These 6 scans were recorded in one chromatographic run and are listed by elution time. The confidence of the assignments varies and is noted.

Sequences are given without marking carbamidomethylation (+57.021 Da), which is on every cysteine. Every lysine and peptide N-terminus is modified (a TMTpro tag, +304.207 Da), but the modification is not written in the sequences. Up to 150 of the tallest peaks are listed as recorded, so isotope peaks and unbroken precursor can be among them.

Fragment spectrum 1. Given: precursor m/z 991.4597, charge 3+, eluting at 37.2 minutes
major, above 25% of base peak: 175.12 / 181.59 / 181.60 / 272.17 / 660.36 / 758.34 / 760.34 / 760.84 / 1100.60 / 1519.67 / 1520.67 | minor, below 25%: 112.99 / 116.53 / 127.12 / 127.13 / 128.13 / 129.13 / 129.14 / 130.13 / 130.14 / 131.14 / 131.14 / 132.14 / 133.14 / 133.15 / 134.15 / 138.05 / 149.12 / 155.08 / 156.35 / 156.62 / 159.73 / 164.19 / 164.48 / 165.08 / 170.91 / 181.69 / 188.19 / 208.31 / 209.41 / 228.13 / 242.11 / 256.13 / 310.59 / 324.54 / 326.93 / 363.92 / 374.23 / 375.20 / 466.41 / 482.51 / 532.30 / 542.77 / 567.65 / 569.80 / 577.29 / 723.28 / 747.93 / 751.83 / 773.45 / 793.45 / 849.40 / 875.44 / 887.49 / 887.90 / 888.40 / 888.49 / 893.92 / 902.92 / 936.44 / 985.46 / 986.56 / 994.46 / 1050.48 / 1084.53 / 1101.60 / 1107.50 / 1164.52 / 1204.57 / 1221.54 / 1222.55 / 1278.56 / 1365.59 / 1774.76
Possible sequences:
- S[Phospho]TGQLNVNPGTPGSGGGGGGSGNTTTAER (highly likely, 85%)
- ST[Phospho]GQLNVNPGTPGSGGGGGGSGNTTTAER (less likely, 10%)
Same sequence; the site is what is uncertain.
Backbone bonds with an ion: 16 of 28
Organism: Mus musculus
Labelled peaks for the first candidate: 175.12 is y1+ | 375.20 is y3+ | 577.29 is y5+ | 849.40 is y8+ | 936.44 is y9+ | 1050.48 is y11+ | 1107.50 is y12+ | 1164.52 is y13+ | 1221.54 is y14+ | 1278.56 is y15+ | 1365.59 is y16+ | 1519.67 is y18+ | 760.34 is y18++ | 887.90 is y21++ | 994.46 is y23++ | 758.34 is b4+ | 985.46 is b6+ | 1084.53 is b7+ | 532.30 is b3-H3PO4+ | 660.36 is b4-H3PO4+ | 773.45 is b5-H3PO4+ | 887.49 is b6-H3PO4+ | 986.56 is b7-H3PO4+ | 1100.60 is b8-H3PO4+ | 242.11 is PGS internal | 256.13 is PGT internal | 127.12 is tag reporter | 127.13 is tag reporter | 128.13 is tag reporter | 129.13 is tag reporter | 129.14 is tag reporter | 130.13 is tag reporter | 130.14 is tag reporter | 131.14 is tag reporter | 131.14 is tag reporter | 132.14 is tag reporter | 133.14 is tag reporter | 133.15 is tag reporter | 134.15 is tag reporter | 760.84 is y18++ 13C | 888.40 is y21++ 13C | 888.49 is b6-H3PO4+ 13C | 1101.60 is b8-H3PO4+ 13C | 1222.55 is y14+ 13C | 1520.67 is y18+ 13C

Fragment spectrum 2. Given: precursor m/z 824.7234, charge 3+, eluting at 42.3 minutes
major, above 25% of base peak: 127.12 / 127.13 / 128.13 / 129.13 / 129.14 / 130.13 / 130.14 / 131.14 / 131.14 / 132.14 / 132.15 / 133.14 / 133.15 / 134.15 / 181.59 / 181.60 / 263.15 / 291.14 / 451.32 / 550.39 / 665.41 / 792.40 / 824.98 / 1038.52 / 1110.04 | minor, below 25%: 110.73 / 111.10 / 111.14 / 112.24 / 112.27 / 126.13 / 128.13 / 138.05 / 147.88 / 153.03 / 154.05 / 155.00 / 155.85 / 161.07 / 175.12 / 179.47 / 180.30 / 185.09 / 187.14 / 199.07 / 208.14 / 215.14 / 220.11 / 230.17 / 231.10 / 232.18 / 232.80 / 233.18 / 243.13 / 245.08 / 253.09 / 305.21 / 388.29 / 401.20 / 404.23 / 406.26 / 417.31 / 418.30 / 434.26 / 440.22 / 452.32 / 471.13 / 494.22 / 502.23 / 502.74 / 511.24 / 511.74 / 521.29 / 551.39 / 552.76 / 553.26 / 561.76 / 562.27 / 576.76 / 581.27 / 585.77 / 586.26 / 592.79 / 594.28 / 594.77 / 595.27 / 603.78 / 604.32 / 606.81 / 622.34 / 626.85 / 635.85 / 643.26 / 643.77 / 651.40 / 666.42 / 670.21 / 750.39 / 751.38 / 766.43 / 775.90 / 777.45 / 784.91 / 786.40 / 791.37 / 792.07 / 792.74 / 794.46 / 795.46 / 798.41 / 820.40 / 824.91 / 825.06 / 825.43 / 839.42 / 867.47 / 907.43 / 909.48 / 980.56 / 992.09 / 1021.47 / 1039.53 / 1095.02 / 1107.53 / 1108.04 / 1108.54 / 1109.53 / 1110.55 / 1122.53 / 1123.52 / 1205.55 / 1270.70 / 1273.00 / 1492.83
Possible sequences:
- ESTES[Phospho]SNTTIEDEDVK (more likely than not, 65%)
- ESTESS[Phospho]NTTIEDEDVK (less likely, 35%)
Same sequence; the site is what is uncertain.
Organism: Mus musculus
Labelled peaks for the first candidate: 451.32 is y1+ | 550.39 is y2+ | 665.41 is y3+ | 794.46 is y4+ | 909.48 is y5+ | 1038.52 is y6+ | 434.26 is b1+ | 521.29 is b2+ | 622.34 is b3+ | 751.38 is b4+ | 604.32 is b3-H2O+ | 820.40 is b5-H3PO4+ | 907.43 is b6-H3PO4+ | 1021.47 is b7-H3PO4+ | 1122.53 is b8-H3PO4+ | 406.26 is a1+ | 305.21 is intact tag | 126.13 is tag reporter | 127.12 is tag reporter | 127.13 is tag reporter | 128.13 is tag reporter | 128.13 is tag reporter | 129.13 is tag reporter | 129.14 is tag reporter | 130.13 is tag reporter | 130.14 is tag reporter | 131.14 is tag reporter | 131.14 is tag reporter | 132.14 is tag reporter | 132.15 is tag reporter | 133.14 is tag reporter | 133.15 is tag reporter | 134.15 is tag reporter | 452.32 is y1+ 13C | 551.39 is y2+ 13C | 666.42 is y3+ 13C | 795.46 is y4+ 13C | 1039.53 is y6+ 13C | 1123.52 is b8-H3PO4+ 13C

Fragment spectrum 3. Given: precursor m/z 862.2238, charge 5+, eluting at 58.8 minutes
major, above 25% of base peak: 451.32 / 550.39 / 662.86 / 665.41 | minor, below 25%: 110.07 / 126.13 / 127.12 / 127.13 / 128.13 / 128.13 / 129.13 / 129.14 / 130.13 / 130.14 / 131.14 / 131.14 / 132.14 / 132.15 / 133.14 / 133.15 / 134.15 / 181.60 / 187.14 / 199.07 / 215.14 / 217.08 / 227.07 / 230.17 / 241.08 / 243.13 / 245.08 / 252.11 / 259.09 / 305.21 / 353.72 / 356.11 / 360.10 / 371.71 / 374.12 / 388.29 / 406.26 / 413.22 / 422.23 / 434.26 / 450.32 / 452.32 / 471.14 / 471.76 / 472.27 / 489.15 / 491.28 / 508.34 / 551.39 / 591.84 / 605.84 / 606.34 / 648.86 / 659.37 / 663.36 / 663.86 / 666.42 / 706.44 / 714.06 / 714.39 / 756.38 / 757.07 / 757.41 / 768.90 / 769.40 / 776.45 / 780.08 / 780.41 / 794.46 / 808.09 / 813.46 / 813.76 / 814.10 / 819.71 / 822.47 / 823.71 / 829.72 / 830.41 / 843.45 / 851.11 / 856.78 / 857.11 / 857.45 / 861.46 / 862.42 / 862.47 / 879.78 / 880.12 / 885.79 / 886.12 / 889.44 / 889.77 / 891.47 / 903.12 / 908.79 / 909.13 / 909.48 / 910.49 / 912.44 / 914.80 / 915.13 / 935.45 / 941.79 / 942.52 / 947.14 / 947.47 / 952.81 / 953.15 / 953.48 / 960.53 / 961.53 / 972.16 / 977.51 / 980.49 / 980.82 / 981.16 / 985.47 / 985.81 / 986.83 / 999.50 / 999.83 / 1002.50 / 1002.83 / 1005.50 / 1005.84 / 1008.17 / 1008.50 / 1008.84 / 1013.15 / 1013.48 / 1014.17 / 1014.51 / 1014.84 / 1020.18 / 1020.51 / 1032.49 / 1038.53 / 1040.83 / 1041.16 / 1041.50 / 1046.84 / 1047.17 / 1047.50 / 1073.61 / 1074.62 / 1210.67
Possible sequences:
- EPQTTVIHNPDGNKESTES[Phospho]SNTTIEDEDVK (less likely, 20%)
- EPQTTVIHNPDGNKESTESS[Phospho]NTTIEDEDVK (less likely, 20%)
- EPQTTVIHNPDGNKES[Phospho]TESSNTTIEDEDVK (less likely, 20%)
- EPQTTVIHNPDGNKESTESSNT[Phospho]TIEDEDVK (less likely, 15%)
Same sequence; the site is what is uncertain.
Labelled peaks for the first candidate: 451.32 is y1+ | 550.39 is y2+ | 665.41 is y3+ | 794.46 is y4+ | 909.48 is y5+ | 1038.53 is y6+ | 434.26 is b1+ | 659.37 is b3+ | 960.53 is b6+ | 1073.61 is b7+ | 1210.67 is b8+ | 605.84 is b8++ | 662.86 is b9++ | 768.90 is b11++ | 714.06 is b14+++ | 757.07 is b15+++ | 985.47 is b21+++ | 776.45 is y4-H2O+ | 891.47 is y5-H2O+ | 1020.51 is y6-H2O+ | 843.45 is b5-H2O+ | 942.52 is b6-H2O+ | 406.26 is a1+ | 187.14 is TI-CO internal | 199.07 is ES-H2O internal | 215.14 is TI internal | 217.08 is ES internal | 227.07 is ED-H2O internal | 243.13 is IE internal | 245.08 is ED internal | 252.11 is HN internal | 356.11 is EDE-H2O internal | 360.10 is DED internal | 374.12 is EDE internal | 489.15 is EDED internal | 110.07 is imm H | 305.21 is intact tag | 126.13 is tag reporter | 127.12 is tag reporter | 127.13 is tag reporter | 128.13 is tag reporter | 128.13 is tag reporter | 129.13 is tag reporter | 129.14 is tag reporter | 130.13 is tag reporter | 130.14 is tag reporter | 131.14 is tag reporter | 131.14 is tag reporter | 132.14 is tag reporter | 132.15 is tag reporter | 133.14 is tag reporter | 133.15 is tag reporter | 134.15 is tag reporter | 452.32 is y1+ 13C | 551.39 is y2+ 13C | 606.34 is b8++ 13C | 663.36 is b9++ 13C | 663.86 is b9++ 13C2 | 666.42 is y3+ 13C | 714.39 is b14+++ 13C | 757.41 is b15+++ 13C | 769.40 is b11++ 13C | 910.49 is y5+ 13C | 961.53 is b6+ 13C | 985.81 is b21+++ 13C | 1074.62 is b7+ 13C

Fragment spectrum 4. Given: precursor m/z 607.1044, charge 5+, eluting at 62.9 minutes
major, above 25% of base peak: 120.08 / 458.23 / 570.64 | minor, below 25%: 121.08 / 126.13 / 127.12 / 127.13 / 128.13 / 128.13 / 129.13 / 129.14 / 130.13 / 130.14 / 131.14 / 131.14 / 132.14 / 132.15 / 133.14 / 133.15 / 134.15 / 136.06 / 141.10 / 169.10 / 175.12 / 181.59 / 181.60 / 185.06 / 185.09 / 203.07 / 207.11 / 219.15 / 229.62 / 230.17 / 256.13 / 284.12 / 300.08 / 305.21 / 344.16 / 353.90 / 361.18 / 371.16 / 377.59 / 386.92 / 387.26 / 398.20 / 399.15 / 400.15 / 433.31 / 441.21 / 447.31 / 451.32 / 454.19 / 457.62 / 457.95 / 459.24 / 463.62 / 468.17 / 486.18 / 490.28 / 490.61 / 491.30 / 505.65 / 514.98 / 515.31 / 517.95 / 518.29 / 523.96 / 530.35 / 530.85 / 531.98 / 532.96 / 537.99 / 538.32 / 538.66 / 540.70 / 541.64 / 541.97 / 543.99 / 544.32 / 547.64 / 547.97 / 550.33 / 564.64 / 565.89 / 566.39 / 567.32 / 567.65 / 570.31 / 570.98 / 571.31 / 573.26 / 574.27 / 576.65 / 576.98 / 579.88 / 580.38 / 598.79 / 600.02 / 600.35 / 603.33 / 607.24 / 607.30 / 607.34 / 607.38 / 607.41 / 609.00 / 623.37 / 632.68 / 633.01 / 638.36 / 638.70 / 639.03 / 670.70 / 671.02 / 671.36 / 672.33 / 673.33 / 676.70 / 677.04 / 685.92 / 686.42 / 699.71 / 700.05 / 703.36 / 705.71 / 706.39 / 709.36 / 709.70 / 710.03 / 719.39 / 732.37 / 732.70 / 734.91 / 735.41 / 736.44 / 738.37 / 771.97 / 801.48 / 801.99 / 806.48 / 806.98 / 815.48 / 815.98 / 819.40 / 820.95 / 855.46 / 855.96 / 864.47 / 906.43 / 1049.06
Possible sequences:
- RKPS[Phospho]VPDTASPADDSFVDPGER (almost certain, 99%)
Backbone bonds with an ion: 15 of 21
Organism: Mus musculus
Labelled peaks: 175.12 is y1+ | 361.18 is y3+ | 458.23 is y4+ | 229.62 is y4++ | 573.26 is y5+ | 672.33 is y6+ | 819.40 is y7+ | 906.43 is y8+ | 447.31 is b2++ | 734.91 is b7++ | 490.28 is b7+++ | 523.96 is b8+++ | 820.95 is b9++ | 547.64 is b9+++ | 864.47 is b10++ | 576.65 is b10+++ | 609.00 is b11+++ | 632.68 is b12+++ | 671.02 is b13+++ | 709.36 is b14+++ | 738.37 is b15+++ | 344.16 is y3-NH3+ | 441.21 is y4-NH3+ | 530.35 is b4-H3PO4++ | 579.88 is b5-H3PO4++ | 685.92 is b7-H3PO4++ | 736.44 is b8-H3PO4++ | 771.97 is b9-H3PO4++ | 815.48 is b10-H3PO4++ | 855.46 is b10-H2O++ | 141.10 is PA-CO internal | 169.10 is PA internal | 185.06 is DS-H2O internal | 185.09 is SP internal | 203.07 is DS internal | 256.13 is ASP internal | 284.12 is PAD internal | 371.16 is SPAD internal | 399.15 is PADD internal | 486.18 is PADDS internal | 120.08 is imm F | 305.21 is intact tag | 126.13 is tag reporter | 127.12 is tag reporter | 127.13 is tag reporter | 128.13 is tag reporter | 128.13 is tag reporter | 129.13 is tag reporter | 129.14 is tag reporter | 130.13 is tag reporter | 130.14 is tag reporter | 131.14 is tag reporter | 131.14 is tag reporter | 132.14 is tag reporter | 132.15 is tag reporter | 133.14 is tag reporter | 133.15 is tag reporter | 134.15 is tag reporter | 121.08 is imm F 13C | 400.15 is PADD internal 13C | 459.24 is y4+ 13C | 490.61 is b7+++ 13C | 530.85 is b4-H3PO4++ 13C | 547.97 is b9+++ 13C | 574.27 is y5+ 13C | 576.98 is b10+++ 13C | 580.38 is b5-H3PO4++ 13C | 633.01 is b12+++ 13C | 671.36 is b13+++ 13C | 673.33 is y6+ 13C | 686.42 is b7-H3PO4++ 13C | 709.70 is b14+++ 13C | 710.03 is b14+++ 13C2 | 735.41 is b7++ 13C | 815.98 is b10-H3PO4++ 13C | 855.96 is b10-H2O++ 13C

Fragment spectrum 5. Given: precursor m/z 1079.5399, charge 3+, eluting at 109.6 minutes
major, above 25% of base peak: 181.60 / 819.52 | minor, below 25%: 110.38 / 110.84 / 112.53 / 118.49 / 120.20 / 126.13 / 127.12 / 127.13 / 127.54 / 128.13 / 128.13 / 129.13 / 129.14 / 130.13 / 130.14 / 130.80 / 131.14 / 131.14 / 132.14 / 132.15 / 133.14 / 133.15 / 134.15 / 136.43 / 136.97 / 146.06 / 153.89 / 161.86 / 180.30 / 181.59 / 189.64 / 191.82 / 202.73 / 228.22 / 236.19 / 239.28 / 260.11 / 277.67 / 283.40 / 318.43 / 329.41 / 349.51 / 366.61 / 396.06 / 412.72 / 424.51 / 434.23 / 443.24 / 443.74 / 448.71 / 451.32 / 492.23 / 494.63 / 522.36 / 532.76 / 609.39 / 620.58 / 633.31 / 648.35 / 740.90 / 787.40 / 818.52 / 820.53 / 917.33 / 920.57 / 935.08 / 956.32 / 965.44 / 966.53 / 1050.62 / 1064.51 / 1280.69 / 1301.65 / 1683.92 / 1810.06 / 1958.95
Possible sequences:
- SSIS[Phospho]HSVLSEM[Oxidation]QMIEQETPLSAK (about even, 40%)
- S[Phospho]SISHSVLSEM[Oxidation]QMIEQETPLSAK (less likely, 15%)
- SS[Phospho]ISHSVLSEM[Oxidation]QMIEQETPLSAK (less likely, 15%)
- S[Phospho]SISHSVLSEMQM[Oxidation]IEQETPLSAK (less likely, 15%)
Same sequence; the site is what is uncertain.
Organism: Mus musculus
Labelled peaks for the first candidate: 451.32 is y1+ | 522.36 is y2+ | 609.39 is y3+ | 819.52 is y5+ | 920.57 is y6+ | 448.71 is b5++ | 492.23 is b6++ | 965.44 is b6-H2O+ | 443.24 is b6-H3PO4++ | 1064.51 is b7-H2O+ | 532.76 is b7-H2O++ | 126.13 is tag reporter | 127.12 is tag reporter | 127.13 is tag reporter | 128.13 is tag reporter | 128.13 is tag reporter | 129.13 is tag reporter | 129.14 is tag reporter | 130.13 is tag reporter | 130.14 is tag reporter | 131.14 is tag reporter | 131.14 is tag reporter | 132.14 is tag reporter | 132.15 is tag reporter | 133.14 is tag reporter | 133.15 is tag reporter | 134.15 is tag reporter | 820.53 is y5+ 13C

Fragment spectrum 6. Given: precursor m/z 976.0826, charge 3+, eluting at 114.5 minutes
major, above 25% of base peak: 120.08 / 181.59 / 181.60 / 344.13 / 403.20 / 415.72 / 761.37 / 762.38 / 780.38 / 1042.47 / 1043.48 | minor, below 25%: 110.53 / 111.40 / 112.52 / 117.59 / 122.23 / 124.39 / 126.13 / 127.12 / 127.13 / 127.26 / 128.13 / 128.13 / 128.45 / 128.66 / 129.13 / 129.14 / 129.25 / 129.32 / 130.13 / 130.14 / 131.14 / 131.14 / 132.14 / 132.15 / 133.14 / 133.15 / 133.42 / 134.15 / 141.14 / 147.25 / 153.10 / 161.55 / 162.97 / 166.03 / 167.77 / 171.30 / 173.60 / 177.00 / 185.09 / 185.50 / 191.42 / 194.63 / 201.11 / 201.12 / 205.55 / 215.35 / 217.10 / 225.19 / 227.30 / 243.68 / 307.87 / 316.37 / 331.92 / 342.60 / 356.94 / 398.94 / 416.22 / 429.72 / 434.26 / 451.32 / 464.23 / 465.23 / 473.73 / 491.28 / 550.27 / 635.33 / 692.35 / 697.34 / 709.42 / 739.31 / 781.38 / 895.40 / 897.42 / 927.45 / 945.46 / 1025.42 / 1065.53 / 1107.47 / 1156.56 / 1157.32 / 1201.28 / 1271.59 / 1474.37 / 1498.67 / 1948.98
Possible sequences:
- EGGSGS[Phospho]PSFSSPMDIFDM[Oxidation]FFGGGGR (about even, 55%)
- EGGSGS[Phospho]PSFSSPM[Oxidation]DIFDMFFGGGGR (less likely, 35%)
Same sequence; the site is what is uncertain.
Organism: Mus musculus
Labelled peaks for the first candidate: 403.20 is y5+ | 550.27 is y6+ | 697.34 is y7+ | 434.26 is b1+ | 491.28 is b2+ | 635.33 is b4+ | 692.35 is b5+ | 780.38 is y8-CH4SO+ | 895.40 is y9-CH4SO+ | 1042.47 is y10-CH4SO+ | 1498.67 is y14-CH4SO+ | 761.37 is b6-H3PO4+ | 945.46 is b8-H3PO4+ | 1025.42 is b8-H2O+ | 344.13 is PMD internal | 120.08 is imm F | 126.13 is tag reporter | 127.12 is tag reporter | 127.13 is tag reporter | 128.13 is tag reporter | 128.13 is tag reporter | 129.13 is tag reporter | 129.14 is tag reporter | 130.13 is tag reporter | 130.14 is tag reporter | 131.14 is tag reporter | 131.14 is tag reporter | 132.14 is tag reporter | 132.15 is tag reporter | 133.14 is tag reporter | 133.15 is tag reporter | 134.15 is tag reporter | 762.38 is b6-H3PO4+ 13C | 781.38 is y8-CH4SO+ 13C | 1043.48 is y10-CH4SO+ 13C

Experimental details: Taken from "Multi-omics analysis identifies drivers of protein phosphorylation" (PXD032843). Species: Mus musculus. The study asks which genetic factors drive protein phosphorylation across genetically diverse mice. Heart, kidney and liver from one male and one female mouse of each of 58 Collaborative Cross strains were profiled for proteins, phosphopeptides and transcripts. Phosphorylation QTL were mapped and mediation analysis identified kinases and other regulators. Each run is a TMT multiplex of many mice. Experimental condition: strain: Collaborative Cross strains (mixed in multiplex); material: heart; treatment: fasted 6 hours; extract: Fe-NTA phosphopeptide enrichment; multiplexed samples: male and female mice of 58 Collaborative Cross strains plus pooled reference. Protein digestion was performed with trypsin. How were the ions fragmented? By HCD.